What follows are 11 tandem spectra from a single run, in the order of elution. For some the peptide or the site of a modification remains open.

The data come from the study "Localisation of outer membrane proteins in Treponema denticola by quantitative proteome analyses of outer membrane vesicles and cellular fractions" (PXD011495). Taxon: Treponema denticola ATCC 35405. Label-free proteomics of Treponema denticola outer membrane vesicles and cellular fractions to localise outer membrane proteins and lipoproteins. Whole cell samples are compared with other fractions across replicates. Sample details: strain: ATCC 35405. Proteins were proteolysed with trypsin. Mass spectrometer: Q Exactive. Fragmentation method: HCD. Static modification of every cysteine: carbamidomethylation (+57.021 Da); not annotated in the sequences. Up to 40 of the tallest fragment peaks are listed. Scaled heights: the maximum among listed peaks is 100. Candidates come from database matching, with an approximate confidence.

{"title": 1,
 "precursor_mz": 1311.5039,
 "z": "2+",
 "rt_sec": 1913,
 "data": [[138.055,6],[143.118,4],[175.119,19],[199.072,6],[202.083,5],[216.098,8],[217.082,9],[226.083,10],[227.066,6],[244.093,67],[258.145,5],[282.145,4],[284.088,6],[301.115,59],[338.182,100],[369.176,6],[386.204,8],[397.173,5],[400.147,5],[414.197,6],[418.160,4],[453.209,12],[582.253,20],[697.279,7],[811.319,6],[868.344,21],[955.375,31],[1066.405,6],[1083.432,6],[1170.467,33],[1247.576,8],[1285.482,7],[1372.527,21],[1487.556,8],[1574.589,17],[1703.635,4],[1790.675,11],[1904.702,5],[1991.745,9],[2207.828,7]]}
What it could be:
1) NEGISESNSESDSDSQSGNDEDYR as its M+1 isotope (0.99)
Marked peaks:
y1	175.119
SE-H2O internal	199.072
SN internal	202.083
a2	216.098
SE internal	217.082
b2-H2O	226.083
b2-NH3	227.066
b2	244.093
GIS internal	258.145
b3-NH3	284.088
b3	301.115
y2	338.182
a4	386.204
b4-NH3	397.173
b4	414.197
SESN internal	418.160
y3	453.209
y4	582.253
y5	697.279
y6	811.319
y7	868.344
y8	955.375
y9-NH3	1066.405
y9	1083.432
y10	1170.467
y12	1372.527
y13	1487.556
y14	1574.589
y15	1703.635
y16	1790.675
y17	1904.702
y18	1991.745
y20	2207.828

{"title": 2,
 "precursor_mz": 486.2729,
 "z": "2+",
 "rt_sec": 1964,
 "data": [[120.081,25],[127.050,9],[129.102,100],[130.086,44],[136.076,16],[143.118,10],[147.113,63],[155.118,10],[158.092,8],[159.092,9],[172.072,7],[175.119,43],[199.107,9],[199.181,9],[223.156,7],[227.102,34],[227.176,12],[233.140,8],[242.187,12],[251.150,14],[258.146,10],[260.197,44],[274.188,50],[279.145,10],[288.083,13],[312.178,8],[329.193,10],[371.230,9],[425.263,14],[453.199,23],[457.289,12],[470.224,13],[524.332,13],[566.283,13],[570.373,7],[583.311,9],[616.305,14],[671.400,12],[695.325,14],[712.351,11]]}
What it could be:
1) (+26.02)-KGEEIELK (0.90)
Marked peaks:
y1-H2O	129.102
y1-NH3	130.086
y1	147.113
b1	155.118
b4-NH3++	227.102
y2-H2O	242.187
y2	260.197
y3-H2O	371.230
b4-NH3	453.199
b4	470.224
b5-NH3	566.283
b5	583.311
b6-NH3	695.325
b6	712.351

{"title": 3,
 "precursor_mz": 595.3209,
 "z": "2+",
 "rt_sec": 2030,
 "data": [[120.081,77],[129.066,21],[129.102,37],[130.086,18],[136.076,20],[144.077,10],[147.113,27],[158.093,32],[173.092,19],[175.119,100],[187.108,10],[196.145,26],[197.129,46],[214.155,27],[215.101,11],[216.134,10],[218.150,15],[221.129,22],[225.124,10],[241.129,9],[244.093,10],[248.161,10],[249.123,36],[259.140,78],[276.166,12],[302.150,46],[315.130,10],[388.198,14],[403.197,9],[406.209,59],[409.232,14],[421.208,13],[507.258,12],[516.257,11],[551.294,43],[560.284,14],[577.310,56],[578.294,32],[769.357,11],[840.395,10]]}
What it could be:
1) QIEATNEALAK as its M+2 isotope (0.65)
2) QRSTSPKETR (0.10)
Different peptides fit this precursor.
Marked peaks, assuming the first:
y1-H2O	129.102
y1-NH3	130.086
y1	147.113
a2	214.155
y2	218.150
b2-NH3	225.124
y8++	409.232

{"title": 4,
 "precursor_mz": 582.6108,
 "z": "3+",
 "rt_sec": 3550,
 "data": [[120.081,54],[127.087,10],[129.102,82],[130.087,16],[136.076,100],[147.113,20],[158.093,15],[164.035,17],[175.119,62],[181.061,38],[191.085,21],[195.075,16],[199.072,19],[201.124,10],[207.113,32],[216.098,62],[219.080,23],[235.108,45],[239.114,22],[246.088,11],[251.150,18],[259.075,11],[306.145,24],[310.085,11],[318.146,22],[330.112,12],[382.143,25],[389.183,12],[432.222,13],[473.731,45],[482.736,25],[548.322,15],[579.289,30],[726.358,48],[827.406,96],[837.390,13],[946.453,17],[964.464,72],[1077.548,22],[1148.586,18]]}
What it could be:
1) SQM(+15.99)AYAIHTFFQER as its M+1 isotope (0.99)
Marked peaks:
immonium F	120.081
immonium Y	136.076
y1-NH3	158.093
y1	175.119
M(+15.99)A-CO internal	191.085
b2-NH3	199.072
AY-CO internal	207.113
b2	216.098
M(+15.99)A internal	219.080
AY internal	235.108
HT internal	239.114
IH internal	251.150
AYA internal	306.145
M(+15.99)AY internal	382.143
y3	432.222
y7-H2O++	473.731
y7++	482.736
y4	579.289
y5	726.358
y6	827.406
y7-H2O	946.453
y7	964.464
y8	1077.548
y9	1148.586

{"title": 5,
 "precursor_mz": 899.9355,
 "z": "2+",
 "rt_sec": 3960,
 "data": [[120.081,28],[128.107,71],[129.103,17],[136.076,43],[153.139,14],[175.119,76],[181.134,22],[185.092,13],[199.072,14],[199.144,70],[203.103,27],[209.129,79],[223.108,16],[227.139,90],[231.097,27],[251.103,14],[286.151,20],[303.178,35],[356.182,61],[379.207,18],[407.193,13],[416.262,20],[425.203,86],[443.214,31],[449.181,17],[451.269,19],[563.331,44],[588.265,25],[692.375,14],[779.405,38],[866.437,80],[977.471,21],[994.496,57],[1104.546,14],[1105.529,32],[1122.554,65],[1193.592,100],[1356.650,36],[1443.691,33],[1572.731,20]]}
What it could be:
1) (+42.01)-LAESYAQQSSEFIQR (0.85)
Marked peaks:
immonium F	120.081
a1	128.107
immonium Y	136.076
y1	175.119
a2	199.144
b2-H2O	209.129
SY-CO internal	223.108
b2	227.139
SY internal	251.103
y2-NH3	286.151
y2	303.178
b3	356.182
y3	416.262
b4-H2O	425.203
b4	443.214
y4	563.331
b5-H2O	588.265
y5	692.375
y6	779.405
y7	866.437
y8-NH3	977.471
y8	994.496
y9-H2O	1104.546
y9-NH3	1105.529
y9	1122.554
y10	1193.592
y11	1356.650
y12	1443.691
y13	1572.731

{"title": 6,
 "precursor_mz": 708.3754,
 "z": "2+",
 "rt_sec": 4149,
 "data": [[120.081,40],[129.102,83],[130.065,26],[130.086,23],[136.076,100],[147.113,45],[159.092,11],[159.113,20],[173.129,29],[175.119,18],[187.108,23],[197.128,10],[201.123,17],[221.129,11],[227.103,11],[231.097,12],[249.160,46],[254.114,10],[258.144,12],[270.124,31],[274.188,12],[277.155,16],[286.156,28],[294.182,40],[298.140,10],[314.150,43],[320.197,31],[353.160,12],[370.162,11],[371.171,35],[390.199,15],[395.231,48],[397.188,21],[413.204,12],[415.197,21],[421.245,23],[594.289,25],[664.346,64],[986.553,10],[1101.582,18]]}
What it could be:
1) LYTESLIGFNEK as its M+2 isotope (0.50)
Marked peaks:
immonium F	120.081
y1-H2O	129.102
y1-NH3	130.086
immonium Y	136.076
y1	147.113
a2	249.160
y2-H2O	258.144
b2	277.155
y3	390.199
y5	594.289

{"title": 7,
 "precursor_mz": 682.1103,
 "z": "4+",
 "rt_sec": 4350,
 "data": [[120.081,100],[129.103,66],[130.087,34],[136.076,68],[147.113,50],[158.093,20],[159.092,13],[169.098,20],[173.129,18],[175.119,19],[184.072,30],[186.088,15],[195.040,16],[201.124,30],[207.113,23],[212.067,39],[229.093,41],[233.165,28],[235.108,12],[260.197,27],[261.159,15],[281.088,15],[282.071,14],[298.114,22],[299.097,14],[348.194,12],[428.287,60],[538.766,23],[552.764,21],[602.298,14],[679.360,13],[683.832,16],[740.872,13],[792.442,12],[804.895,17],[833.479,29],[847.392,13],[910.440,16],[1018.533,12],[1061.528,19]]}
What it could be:
1) NNSLFIPLRGENQDGHVYIEPALK as its M+1 isotope (0.90)
Marked peaks:
immonium F	120.081
y1-H2O	129.103
y1-NH3	130.087
immonium Y	136.076
y1	147.113
PA internal	169.098
SL-CO internal	173.129
SL internal	201.124
b2-NH3	212.067
b2	229.093
LF-CO internal	233.165
y2	260.197
LF internal	261.159
b3-H2O	298.114
b3-NH3	299.097
SLF internal	348.194
y4	428.287
y18+++	679.360
y7	833.479
y18++	1018.533

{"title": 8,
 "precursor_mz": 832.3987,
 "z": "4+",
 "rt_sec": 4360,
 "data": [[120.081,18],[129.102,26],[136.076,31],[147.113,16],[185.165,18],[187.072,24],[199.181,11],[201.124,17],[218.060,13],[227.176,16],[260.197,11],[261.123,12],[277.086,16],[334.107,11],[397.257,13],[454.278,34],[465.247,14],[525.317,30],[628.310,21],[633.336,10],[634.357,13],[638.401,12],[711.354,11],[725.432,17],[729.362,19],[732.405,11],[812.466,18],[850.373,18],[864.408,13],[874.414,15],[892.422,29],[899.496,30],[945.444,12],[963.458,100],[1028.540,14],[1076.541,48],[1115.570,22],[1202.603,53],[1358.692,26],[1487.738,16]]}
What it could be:
1) IVDHYTYALVGEGCLM(+15.99)EGVSSESSSLAGHLK as its M+1 isotope (0.99)
Marked peaks:
y1-H2O	129.102
immonium Y	136.076
y1	147.113
a2	185.165
GE internal	187.072
SL internal	201.124
GC internal	218.060
y2	260.197
M(+15.99)E internal	277.086
M(+15.99)EG internal	334.107
y3	397.257
y4	454.278
b4	465.247
y5	525.317
b5	628.310
y6	638.401
b6-H2O	711.354
y7	725.432
b6	729.362
y8	812.466
b7	892.422
y9	899.496
b8-H2O	945.444
b8	963.458
y10	1028.540
b9	1076.541
y11	1115.570
y12	1202.603
y14	1358.692
y15	1487.738

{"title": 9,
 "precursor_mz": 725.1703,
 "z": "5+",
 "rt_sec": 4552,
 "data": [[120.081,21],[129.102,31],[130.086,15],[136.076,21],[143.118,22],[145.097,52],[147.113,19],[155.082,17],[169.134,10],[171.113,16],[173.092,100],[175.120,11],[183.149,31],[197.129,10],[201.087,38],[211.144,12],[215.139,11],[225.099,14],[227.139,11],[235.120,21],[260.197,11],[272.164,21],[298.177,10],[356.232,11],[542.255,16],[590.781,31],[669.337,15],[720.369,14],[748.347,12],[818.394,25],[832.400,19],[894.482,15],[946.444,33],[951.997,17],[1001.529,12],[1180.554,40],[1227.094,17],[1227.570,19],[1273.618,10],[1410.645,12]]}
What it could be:
1) AEGGVGLLTTGLVPISHGIDHSVTEPHNYSYFPR as its M+1 isotope (0.90)
Marked peaks:
immonium F	120.081
immonium Y	136.076
GL-CO internal	143.118
VP-CO internal	169.134
GL internal	171.113
a2	173.092
y1	175.120
PI-CO internal	183.149
VP internal	197.129
b2	201.087
PI internal	211.144
LT internal	215.139
SH internal	225.099
PH internal	235.120
PIS internal	298.177
y8++	542.255
y9++	590.781
y5	669.337
y19+++	748.347
y21+++	818.394
y6	832.400
y7	946.444
y9	1180.554
y21++	1227.094
y11	1410.645

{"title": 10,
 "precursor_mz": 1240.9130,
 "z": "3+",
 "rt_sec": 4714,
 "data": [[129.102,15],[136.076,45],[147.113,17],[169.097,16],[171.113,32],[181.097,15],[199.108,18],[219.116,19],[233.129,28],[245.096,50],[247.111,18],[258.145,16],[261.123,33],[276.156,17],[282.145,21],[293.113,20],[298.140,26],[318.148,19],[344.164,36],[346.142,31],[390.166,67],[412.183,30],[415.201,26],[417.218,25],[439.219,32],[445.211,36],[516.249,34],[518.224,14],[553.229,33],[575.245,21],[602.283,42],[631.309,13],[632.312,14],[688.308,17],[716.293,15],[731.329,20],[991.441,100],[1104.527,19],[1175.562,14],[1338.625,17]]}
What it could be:
1) TPM(+15.99)VAVFDTAFHQTMPAENYIYALPYEYYEK as its M+2 isotope (0.85)
Marked peaks:
y1-H2O	129.102
immonium Y	136.076
y1	147.113
PA internal	169.097
a2	171.113
b2-H2O	181.097
b2	199.108
M(+15.99)V-CO internal	219.116
PY-CO internal	233.129
PM(+15.99) internal	245.096
M(+15.99)V internal	247.111
y2-H2O	258.145
PY internal	261.123
y2	276.156
b3-CH4SO	282.145
YE internal	293.113
PAE internal	298.140
a3	318.148
PM(+15.99)V internal	344.164
b3	346.142
PYE internal	390.166
PAEN internal	412.183
PM(+15.99)VA internal	415.201
a4	417.218
y3	439.219
b4	445.211
b5	516.249
PYEY internal	553.229
PAENY internal	575.245
y4	602.283
PYEYY internal	716.293
y5	731.329
y7	991.441
y8	1104.527
y9	1175.562
y10	1338.625

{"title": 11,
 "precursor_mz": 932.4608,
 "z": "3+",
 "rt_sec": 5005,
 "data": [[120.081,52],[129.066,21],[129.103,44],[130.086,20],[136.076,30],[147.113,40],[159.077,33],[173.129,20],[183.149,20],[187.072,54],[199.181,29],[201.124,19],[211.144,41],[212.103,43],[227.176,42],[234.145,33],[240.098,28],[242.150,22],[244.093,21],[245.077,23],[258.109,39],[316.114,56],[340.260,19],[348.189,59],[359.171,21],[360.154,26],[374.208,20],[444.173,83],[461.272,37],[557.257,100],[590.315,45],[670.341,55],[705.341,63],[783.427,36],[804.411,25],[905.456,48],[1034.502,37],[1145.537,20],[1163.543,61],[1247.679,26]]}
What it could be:
1) DAEQIIILM(+15.99)GSGADTVEETVDELNSK as its M+2 isotope (0.90)
Marked peaks:
GA internal	129.066
y1-H2O	129.103
y1-NH3	130.086
y1	147.113
a2	159.077
TV-CO internal	173.129
b2	187.072
II-CO internal	199.181
TV internal	201.124
II internal	227.176
y2	234.145
EQ-H2O internal	240.098
QI internal	242.150
GAD internal	244.093
DE internal	245.077
EQ internal	258.109
b3	316.114
III internal	340.260
y3	348.189
ILM(+15.99) internal	374.208
b4	444.173
y4	461.272
b5	557.257
y5	590.315
b6	670.341
y6	705.341
b7	783.427
y7	804.411
y8	905.456
y9	1034.502
y10-H2O	1145.537
y10	1163.543